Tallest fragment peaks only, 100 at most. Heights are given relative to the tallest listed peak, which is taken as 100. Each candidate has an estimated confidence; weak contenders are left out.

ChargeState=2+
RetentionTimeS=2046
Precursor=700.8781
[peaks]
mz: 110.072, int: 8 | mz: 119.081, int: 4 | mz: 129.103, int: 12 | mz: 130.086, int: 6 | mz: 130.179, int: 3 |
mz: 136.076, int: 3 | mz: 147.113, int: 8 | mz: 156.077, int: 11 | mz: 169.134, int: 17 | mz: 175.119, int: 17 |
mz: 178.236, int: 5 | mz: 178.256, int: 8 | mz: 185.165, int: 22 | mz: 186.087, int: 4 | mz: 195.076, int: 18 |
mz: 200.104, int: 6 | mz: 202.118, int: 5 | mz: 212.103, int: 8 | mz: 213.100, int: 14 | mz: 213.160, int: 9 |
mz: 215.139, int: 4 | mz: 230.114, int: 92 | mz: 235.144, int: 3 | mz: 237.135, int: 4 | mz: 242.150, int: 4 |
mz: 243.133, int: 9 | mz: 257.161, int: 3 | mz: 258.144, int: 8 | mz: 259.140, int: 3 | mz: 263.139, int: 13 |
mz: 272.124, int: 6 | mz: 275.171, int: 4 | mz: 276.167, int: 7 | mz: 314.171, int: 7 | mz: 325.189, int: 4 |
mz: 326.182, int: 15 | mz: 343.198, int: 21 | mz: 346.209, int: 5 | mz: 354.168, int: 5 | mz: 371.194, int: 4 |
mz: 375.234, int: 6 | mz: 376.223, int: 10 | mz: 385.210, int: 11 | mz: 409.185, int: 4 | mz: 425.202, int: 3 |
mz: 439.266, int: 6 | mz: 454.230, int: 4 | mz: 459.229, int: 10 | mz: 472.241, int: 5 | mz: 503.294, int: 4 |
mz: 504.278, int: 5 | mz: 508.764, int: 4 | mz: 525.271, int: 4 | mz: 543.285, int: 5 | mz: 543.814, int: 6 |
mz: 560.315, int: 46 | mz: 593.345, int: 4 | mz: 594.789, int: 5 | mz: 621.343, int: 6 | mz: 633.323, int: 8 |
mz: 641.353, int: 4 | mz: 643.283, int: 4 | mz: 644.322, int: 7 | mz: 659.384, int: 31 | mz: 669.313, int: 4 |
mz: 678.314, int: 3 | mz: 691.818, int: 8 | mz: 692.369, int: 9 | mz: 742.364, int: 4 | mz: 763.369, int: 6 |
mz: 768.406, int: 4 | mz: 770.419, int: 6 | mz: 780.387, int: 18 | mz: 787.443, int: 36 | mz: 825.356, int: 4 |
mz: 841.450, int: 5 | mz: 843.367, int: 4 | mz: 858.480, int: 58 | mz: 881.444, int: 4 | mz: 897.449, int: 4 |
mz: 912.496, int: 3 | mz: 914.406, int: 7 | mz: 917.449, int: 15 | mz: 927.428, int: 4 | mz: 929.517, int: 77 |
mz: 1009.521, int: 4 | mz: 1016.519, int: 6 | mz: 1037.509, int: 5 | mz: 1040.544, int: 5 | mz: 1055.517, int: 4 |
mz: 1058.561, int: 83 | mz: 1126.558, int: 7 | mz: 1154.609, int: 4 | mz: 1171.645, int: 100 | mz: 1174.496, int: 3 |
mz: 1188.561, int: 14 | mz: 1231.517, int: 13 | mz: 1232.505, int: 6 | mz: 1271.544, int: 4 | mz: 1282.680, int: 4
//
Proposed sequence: TQLEAAQVGQVTR
Confidence: very strong
Could also be: nothing close
Modifications: none
Calculated monoisotopic mass: 1399.7419 Da
Intensity explained: 61%
Measured neutral mass: 1399.742 Da
Labelled peaks: y(1) (175.119) | GQ internal (186.087) | AQ internal (200.104) | a(2) (202.118) | b(2)-18 (212.103) | LE-28 internal (215.139) | b(2) (230.114) | QL internal (242.150) | LE internal (243.133) | y(2)-17 (259.140) | EAA internal (272.124) | y(2) (276.167) | LEA internal (314.171) | b(3)-18 (325.189) | b(3) (343.198) | QLE internal (371.194) | y(3) (375.234) | LEAA internal (385.210) | b(4)-18 (454.230) | b(4) (472.241) | y(4) (503.294) | b(5)-18 (525.271) | y(5) (560.315) | y(12)-18^2 (641.353) | y(6) (659.384) | precursor-17^2 (692.369) | y(7)-17 (770.419) | y(7) (787.443) | b(8) (841.450) | y(8) (858.480) | b(9)-17 (881.444) | y(9)-17 (912.496) | y(9) (929.517) | y(10)-18 (1040.544) | y(10) (1058.561) | y(11)-17 (1154.609) | y(11) (1171.645) | y(12)-17 (1282.680)

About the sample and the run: Origin (species): Moorella thermoacetica ATCC 39073. The sample: strain: ATCC 39073. Digestion enzyme: trypsin. For these measurements the instrument was Orbitrap Fusion Lumos and fragmentation was done by HCD.